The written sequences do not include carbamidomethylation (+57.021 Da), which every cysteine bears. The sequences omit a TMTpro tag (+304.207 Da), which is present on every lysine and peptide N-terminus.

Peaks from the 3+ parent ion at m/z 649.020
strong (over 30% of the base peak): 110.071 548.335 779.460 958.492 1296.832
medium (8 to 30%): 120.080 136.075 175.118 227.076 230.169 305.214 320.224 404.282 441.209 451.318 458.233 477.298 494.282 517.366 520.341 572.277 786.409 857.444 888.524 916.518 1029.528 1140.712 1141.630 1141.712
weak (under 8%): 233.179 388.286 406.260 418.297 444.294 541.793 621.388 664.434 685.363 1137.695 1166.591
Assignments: y1 +R = 175.118, y4 +PGE = 458.233, y5 +N = 572.277, y6 +L = 685.363, y7 +T = 786.409, y8 +A = 857.444, y9 +T = 958.492, y10 +A = 1029.528, y11 +H = 1166.591, b1 +V = 404.282, b2 +L = 517.366, b3 +F = 664.434, b4 +D = 779.460, b5 +H = 916.518, b6²⁺ +A = 494.282, y4-NH3 = 441.209, b8-H2O = 1141.630, a5 = 888.524, immonium H = 110.071, immonium F = 120.080, intact tag = 305.214
First choice: VLFDHATATLNPGER (0.99)
Modified residues: only the fixed ones | Chemical formula: C80[13C]7H138N22[15N]2O26 | Matched intensity: 61% | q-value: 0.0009

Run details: The proteins had been digested by trypsin. Instrument used: Orbitrap Exploris 480. Fragment peaks have been charge-reduced to 1+ wherever their charge could be determined.